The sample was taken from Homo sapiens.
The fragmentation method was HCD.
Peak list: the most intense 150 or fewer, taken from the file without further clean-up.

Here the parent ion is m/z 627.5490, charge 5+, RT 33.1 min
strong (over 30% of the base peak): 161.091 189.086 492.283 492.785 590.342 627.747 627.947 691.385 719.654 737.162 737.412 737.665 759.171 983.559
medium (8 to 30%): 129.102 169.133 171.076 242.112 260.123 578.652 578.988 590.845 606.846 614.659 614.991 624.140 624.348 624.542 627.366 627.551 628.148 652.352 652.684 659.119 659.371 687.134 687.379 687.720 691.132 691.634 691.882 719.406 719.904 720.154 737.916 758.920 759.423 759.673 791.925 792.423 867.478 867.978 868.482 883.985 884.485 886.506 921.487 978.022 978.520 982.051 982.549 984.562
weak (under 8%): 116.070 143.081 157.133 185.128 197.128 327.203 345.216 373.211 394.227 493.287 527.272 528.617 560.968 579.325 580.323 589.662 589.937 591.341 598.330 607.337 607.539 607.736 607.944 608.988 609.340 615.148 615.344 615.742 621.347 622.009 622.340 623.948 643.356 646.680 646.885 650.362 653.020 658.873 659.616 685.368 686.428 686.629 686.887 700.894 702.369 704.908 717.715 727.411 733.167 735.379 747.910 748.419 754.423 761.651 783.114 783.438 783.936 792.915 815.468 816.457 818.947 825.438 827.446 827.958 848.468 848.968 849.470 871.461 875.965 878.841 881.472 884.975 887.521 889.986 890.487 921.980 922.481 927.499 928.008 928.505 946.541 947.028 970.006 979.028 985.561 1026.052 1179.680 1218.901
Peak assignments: 686.428 y6, 815.468 y7 +E, 886.506 y8 +A, 983.559 y9 +P, 492.283 y9^2, 1179.680 y11 +PV, 590.342 y11^2, 646.885 y12^2 +L, 747.910 y14^2 +SD, 783.438 y15^2 +A, 818.947 y16^2 +A, 867.478 y17^2 +P, 578.652 y17^3, 621.347 y18^3 +K, 982.051 y19^2 +T, 687.379 y20^3 +P, 607.337 y30^5, 189.086 b2 +TS, 260.123 b3 +A, 373.211 b4 +I, 700.894 b14^2, 921.487 b19^2, 614.659 b19^3, 978.022 b20^2 +L, 652.352 b20^3, 717.715 b22^3 +PV, 129.102 y1-H2O, 171.076 b2-H2O, 242.112 b3-H2O, 161.091 a2, 623.948 parent-H2O^5, 624.140 parent-NH3^5, 627.551 parent^5, 143.081 int AA, 157.133 int AI-CO, 169.133 int PV-CO, 185.128 int AI, 197.128 int PV, 327.203 int KPT, 492.785 y9^2+i, 493.287 y9^2+2i, 578.988 y17^3+i, 579.325 y17^3+2i, 590.845 y11^2+i, 591.341 y11^2+2i, 607.539 y30^5+i, 607.736 y30^5+2i, 614.991 b19^3+i, 627.747 parent^5+i, 627.947 parent^5+2i, 628.148 parent^5+3i, 652.684 b20^3+i, 653.020 b20^3+2i, 783.936 y15^2+i, 867.978 y17^2+i, 868.482 y17^2+2i, 921.980 b19^2+i, 922.481 b19^2+2i, 978.520 b20^2+i, 979.028 b20^2+2i, 982.549 y19^2+i, 984.562 y9+i, 985.561 y9+2i
Possible sequences:
* TSAIEGTKSAKPTKPAASDLPVPAEGVRNIK | near certain, 99%
Modifications: none
Formula: C136H233N39O45
Precursor mass error: -1.8 ppm
Share of listed intensity explained: 52%
Precursor neutral mass: 3132.709 Da
Order not fixed by the main ion series: E5-K11, S18-D19, P21-V22, G26-K31